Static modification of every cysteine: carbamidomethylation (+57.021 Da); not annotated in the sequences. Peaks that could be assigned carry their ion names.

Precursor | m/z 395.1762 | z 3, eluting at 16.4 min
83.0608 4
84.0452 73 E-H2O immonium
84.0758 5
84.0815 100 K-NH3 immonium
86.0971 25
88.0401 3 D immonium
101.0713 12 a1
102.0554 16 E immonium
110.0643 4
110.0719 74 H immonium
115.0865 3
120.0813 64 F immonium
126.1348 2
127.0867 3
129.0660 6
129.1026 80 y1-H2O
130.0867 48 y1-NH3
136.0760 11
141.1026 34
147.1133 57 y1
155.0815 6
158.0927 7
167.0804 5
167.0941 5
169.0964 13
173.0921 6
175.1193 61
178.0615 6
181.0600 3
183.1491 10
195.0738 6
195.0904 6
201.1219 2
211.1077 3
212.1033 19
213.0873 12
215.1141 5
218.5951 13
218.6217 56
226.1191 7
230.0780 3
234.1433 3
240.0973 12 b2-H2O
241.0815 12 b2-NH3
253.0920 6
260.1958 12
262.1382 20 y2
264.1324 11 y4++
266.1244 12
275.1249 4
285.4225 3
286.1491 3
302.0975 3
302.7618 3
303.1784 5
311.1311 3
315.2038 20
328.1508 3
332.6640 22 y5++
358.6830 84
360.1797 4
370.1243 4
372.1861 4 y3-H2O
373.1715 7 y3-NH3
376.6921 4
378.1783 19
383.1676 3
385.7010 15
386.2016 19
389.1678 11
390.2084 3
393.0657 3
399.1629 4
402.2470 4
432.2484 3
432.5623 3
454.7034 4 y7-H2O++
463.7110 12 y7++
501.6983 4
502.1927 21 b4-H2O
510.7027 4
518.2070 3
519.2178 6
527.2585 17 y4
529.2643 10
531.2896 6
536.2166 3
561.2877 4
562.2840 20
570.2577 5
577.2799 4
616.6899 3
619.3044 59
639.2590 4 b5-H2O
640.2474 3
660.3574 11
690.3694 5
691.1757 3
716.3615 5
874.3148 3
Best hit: QEFDHHQDK
Match confidence: 99%
Runners-up: -
Molecular formula: C50H70N16O18
Monoisotopic mass: 1182.5054 Da
Error: +1.2 ppm
Share of listed intensity explained: 46%
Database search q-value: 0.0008
Protein match: LD29322p (Dmel\CG8507, Q9VH64)
Residues: 188-196
Organism: Drosophila melanogaster
Precursor neutral mass: 1182.507 Da
Order not shown by the fragments: Q1-E2, F3-D4, H6-Q7

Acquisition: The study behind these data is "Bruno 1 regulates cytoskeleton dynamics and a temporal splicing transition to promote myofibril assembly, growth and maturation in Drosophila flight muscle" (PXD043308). Species sampled: Drosophila melanogaster. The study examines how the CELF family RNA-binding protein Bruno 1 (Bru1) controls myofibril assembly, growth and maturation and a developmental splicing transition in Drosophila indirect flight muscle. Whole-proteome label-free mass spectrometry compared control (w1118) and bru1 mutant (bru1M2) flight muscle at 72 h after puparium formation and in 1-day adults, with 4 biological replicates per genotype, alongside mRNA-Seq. The sample: material: flight muscle. Digestion: trypsin. Setup: Q Exactive HF, HCD.